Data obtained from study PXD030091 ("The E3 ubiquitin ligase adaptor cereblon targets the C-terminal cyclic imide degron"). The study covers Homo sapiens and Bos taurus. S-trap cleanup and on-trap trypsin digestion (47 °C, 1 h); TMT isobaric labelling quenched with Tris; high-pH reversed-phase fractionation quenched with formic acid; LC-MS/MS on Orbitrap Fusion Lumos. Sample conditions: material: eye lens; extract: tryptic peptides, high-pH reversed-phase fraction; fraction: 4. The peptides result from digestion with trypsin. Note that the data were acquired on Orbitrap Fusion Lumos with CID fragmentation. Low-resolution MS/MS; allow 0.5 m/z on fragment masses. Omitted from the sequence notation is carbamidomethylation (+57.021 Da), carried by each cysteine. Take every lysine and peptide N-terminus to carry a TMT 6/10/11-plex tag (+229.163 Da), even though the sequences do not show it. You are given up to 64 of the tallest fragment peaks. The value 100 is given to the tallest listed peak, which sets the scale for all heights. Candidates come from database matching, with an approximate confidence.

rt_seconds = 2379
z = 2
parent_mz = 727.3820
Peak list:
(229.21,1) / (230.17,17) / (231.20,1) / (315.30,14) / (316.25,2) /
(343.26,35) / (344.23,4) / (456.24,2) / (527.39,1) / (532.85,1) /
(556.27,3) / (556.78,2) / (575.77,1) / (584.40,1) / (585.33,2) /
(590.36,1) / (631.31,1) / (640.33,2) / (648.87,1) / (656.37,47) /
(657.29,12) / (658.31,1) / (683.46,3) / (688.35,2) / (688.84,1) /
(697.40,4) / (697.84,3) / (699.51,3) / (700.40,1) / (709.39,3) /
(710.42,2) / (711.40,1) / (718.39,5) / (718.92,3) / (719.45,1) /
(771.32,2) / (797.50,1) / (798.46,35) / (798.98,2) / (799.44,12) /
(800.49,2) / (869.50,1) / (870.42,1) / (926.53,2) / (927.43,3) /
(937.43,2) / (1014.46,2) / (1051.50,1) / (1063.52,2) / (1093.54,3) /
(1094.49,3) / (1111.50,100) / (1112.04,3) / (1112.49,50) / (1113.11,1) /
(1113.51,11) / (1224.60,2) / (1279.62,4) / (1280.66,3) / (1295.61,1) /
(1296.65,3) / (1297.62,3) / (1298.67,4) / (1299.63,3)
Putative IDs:
1. IPSGVDAGHSER | 99%
Modified residues: only the fixed ones; Formula: C58[13C]4H101N18[15N]O21; Calculated mass: 1452.7524 Da; Precursor error: -2.0 ppm; Explained intensity: 60%; Bond coverage: 7 of 11; Taxon: Bos taurus; Measured neutral mass: 1452.749 Da
Marked peaks: a1 at 315.30, b1 at 343.26, y6 at 656.37, y6 M+1 at 657.29, b5 at 683.46, precursor-H2O++ at 718.39, b6 at 798.46, b7 at 869.50, b8 at 926.53, y9 at 927.43, y11-H2O at 1093.54, y11 at 1111.50, b11 at 1279.62, b11 M+1 at 1280.66